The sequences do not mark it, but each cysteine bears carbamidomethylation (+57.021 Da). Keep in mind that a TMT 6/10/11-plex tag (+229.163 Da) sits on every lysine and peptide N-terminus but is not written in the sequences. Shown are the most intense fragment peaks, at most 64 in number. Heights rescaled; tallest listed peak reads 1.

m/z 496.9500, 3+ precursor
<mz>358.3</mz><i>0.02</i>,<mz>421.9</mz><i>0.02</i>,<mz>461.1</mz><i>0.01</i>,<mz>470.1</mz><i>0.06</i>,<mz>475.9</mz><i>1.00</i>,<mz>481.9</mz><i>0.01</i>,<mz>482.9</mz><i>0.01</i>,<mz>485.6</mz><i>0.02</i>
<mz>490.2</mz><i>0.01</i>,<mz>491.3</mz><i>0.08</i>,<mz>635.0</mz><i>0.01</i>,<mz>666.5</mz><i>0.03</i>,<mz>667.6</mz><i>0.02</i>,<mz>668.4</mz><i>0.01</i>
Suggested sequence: RTVEM[+15.9949]HNK
Chance of being right: 0.90
Modified residues: oxidation on M5
Monoisotopic mass: 1487.8284 Da
Explained intensity: 0%
Organism: Mus musculus
Precursor neutral mass: 1487.828 Da
Peak annotations: no ion series assigned

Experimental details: Biological source: Mus musculus. The sample: strain: C57BL/6J background; material: hippocampus; time: postnatal day 20; extract: total proteome (phospho-enrichment flow-through), high-pH reversed-phase fraction; tmt mix: 5 control and 5 Ndr1/2 double knockout hippocampi; fraction: high-pH fraction 4. Digest: trypsin. For these measurements the instrument was Orbitrap Eclipse and fragmentation was done by CID. Fragment masses are of low resolution, good to about 0.5 m/z.